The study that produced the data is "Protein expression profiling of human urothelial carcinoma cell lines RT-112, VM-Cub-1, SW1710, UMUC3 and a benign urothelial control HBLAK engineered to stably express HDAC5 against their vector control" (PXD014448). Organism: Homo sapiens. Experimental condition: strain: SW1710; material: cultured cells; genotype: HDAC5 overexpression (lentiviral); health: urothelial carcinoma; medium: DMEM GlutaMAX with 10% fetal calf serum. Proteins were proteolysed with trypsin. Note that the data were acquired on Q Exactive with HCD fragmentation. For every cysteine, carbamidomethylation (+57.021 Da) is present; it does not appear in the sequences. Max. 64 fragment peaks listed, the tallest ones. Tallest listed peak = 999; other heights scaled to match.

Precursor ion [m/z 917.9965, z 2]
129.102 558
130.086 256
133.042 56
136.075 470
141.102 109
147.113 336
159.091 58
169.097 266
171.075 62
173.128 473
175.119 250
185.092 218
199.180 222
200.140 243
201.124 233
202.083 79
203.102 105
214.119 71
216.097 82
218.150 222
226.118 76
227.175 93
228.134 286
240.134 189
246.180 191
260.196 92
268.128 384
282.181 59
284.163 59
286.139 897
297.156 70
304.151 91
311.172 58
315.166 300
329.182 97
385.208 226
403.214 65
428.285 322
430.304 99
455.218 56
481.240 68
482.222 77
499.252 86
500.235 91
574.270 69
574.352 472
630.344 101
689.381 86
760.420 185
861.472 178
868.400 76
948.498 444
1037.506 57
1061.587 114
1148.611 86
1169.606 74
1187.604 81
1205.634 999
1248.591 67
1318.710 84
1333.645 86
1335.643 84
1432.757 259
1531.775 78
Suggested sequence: TTTVNIGSISTADGSALVK
Assignment confidence: 0.99
Monoisotopic mass: 1833.9684 Da
Mass error: +5.5 ppm
Explained intensity: 67%
Cleavages seen: 15 of 18
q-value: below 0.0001
Source protein: Exosome complex component RRP43 (EXOSC8, Q96B26)
Position in protein: 34-52
Interpreted peaks:
129.102: y1-H2O
130.086: y1-NH3
147.113: y1
173.128: internal TV-CO
185.092: b2-H2O
200.140: internal NI-CO
201.124: internal TV
203.102: b2
214.119: internal VN
216.097: internal GSA
228.134: internal NI
246.180: y2
286.139: b3-H2O
297.156: internal TVN-H2O
304.151: b3
315.166: internal TVN
329.182: internal GSAL
385.208: b4-H2O
403.214: b4
430.304: y4
499.252: b5-H2O
500.235: b5-NH3
574.352: y6
630.344: b6
689.381: y7
760.420: y8
861.472: y9
948.498: y10
1061.587: y11
1148.611: y12
1205.634: y13
1318.710: y14
1432.757: y15